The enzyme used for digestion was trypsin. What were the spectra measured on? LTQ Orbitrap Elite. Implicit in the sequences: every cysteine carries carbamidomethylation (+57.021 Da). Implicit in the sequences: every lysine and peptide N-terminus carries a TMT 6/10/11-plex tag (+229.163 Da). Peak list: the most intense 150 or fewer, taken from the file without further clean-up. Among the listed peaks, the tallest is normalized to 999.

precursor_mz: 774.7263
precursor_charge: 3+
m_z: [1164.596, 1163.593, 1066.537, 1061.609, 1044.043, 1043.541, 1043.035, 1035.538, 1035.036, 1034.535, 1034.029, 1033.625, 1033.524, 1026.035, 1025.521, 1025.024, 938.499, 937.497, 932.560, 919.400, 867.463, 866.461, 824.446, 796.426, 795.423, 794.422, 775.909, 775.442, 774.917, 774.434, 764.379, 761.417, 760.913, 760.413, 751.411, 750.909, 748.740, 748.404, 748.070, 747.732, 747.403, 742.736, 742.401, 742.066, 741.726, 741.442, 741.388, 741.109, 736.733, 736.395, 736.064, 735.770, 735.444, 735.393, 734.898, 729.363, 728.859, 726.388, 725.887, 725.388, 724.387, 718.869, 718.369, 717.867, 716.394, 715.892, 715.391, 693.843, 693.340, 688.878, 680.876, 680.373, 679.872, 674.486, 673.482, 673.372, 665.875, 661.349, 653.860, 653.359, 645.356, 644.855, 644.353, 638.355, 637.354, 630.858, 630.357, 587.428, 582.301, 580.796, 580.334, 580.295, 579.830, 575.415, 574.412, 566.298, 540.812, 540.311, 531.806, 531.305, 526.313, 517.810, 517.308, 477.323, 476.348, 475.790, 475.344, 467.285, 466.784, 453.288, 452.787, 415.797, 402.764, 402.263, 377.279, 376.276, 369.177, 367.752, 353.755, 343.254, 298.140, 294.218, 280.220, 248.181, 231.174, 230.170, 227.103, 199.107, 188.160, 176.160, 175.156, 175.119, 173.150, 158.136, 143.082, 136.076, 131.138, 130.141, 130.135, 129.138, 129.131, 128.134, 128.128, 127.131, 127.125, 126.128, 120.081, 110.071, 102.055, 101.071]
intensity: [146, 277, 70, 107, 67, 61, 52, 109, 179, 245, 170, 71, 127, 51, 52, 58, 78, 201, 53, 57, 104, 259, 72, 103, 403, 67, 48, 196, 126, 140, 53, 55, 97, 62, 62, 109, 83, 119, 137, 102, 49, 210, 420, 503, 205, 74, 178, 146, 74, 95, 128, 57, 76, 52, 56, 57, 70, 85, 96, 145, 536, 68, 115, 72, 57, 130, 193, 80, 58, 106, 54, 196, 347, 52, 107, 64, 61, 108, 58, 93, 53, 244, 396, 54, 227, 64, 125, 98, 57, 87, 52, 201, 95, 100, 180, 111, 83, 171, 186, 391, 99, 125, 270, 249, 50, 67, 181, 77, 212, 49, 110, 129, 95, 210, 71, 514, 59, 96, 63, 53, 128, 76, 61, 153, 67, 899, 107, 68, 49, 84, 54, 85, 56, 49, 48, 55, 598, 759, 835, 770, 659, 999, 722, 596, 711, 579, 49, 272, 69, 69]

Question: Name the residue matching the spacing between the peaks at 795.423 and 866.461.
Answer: They sit 71.038 apart, and that matches alanine (A) (residue mass 71.037).

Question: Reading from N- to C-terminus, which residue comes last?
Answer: K, that is, lysine.

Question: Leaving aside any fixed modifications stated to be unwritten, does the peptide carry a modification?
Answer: Reportable modification: yes; phosphorylation on S3.

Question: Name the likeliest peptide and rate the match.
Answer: KFS[Phospho]EEPEAAASCTK [confident]

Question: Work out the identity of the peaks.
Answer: 128.134 is reporter; 230.170 is tag ion; 130.135 is reporter; 129.138 is reporter; 130.141 is reporter; 128.128 is reporter; 127.125 is reporter; 129.131 is reporter; 131.138 is reporter; 127.131 is reporter; 126.128 is reporter; 724.387 is y4+; 376.276 is y1+; 742.066 is parent-H3PO4+++; 742.401 is parent-H3PO4+++ 13C; 795.423 is y5+; 644.353 is b7-H3PO4++; 531.305 is b5-H3PO4++; 679.872 is b8-H3PO4++; 1163.593 is y9+; 866.461 is y6+; 477.323 is y2+; 644.855 is b7-H3PO4++ 13C; 637.354 is y3+; 466.784 is b4-H3PO4++; 402.263 is b3-H3PO4++; 742.736 is parent-H3PO4+++ 13C2; 937.497 is y7+; 580.295 is b5++; 680.373 is b8-H3PO4++ 13C; 715.391 is b9-H3PO4++; 531.806 is b5-H3PO4++ 13C; 1164.596 is y9+ 13C; 725.388 is y4+ 13C; 715.892 is b9-H3PO4++ 13C; 298.140 is PEA internal; 750.909 is b10-H3PO4++; 1061.609 is b5-H3PO4+; 227.103 is EP internal; 867.463 is y6+ 13C; 796.426 is y5+ 13C; 587.428 is b1+; 367.752 is b2++; 402.764 is b3-H3PO4++ 13C; 579.830 is b6-H3PO4++; 580.796 is b5++ 13C; 726.388 is y4+ 13C2; 693.843 is b7++ 13C; 938.499 is y7+ 13C; 467.285 is b4-H3PO4++ 13C; 294.218 is b1++; 377.279 is y1+ 13C; 1066.537 is y8+; 728.859 is b8++; 102.055 is immonium E; 199.107 is EP-CO internal; 794.422 is b11-H3PO4++; 231.174 is tag ion 13C; 751.411 is b10-H3PO4++ 13C; 369.177 is PEAA internal; 693.340 is b7++; 716.394 is b9-H3PO4++ 13C2; 729.363 is b8++ 13C; 582.301 is y9++; 638.355 is y3+ 13C; 680.876 is b8-H3PO4++ 13C2; 932.560 is b4-H3PO4+; 645.356 is b7-H3PO4++ 13C2; 764.379 is b9++; 580.334 is b6-H3PO4++ 13C; 120.081 is immonium F; 143.082 is AA internal